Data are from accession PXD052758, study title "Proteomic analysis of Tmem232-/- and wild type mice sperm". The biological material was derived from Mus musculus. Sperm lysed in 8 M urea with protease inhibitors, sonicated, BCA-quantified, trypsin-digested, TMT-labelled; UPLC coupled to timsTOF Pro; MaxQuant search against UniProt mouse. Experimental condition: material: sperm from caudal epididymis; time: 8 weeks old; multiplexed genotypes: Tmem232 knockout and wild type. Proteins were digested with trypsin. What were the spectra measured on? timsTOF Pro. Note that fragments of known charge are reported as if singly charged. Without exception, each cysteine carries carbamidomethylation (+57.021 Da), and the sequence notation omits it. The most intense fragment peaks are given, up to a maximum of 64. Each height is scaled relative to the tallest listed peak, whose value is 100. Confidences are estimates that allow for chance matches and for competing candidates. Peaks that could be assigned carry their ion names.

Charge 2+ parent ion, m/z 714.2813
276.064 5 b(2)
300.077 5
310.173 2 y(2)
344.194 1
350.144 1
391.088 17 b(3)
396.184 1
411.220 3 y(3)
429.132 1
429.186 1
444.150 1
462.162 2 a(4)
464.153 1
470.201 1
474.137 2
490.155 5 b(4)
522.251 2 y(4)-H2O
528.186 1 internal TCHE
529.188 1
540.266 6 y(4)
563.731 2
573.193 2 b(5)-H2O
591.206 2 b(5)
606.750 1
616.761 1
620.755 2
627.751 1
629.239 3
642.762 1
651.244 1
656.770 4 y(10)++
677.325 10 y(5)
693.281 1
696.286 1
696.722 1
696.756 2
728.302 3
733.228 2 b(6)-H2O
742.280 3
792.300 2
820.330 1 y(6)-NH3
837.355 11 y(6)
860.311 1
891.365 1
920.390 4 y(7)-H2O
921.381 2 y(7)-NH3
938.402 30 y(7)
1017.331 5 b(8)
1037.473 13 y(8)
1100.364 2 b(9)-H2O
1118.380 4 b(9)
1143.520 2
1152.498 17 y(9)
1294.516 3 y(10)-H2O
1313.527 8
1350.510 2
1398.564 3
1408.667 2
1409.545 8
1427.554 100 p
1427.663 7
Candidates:
- DCDVTCHETYK (prob. 99%)
Modifications: only the fixed ones
Formula: C57H86N16O23S2
Explained intensity: 77%
Bond coverage: 9 of 10
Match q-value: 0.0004
Organism: Mus musculus
Measured neutral mass: 1426.548 Da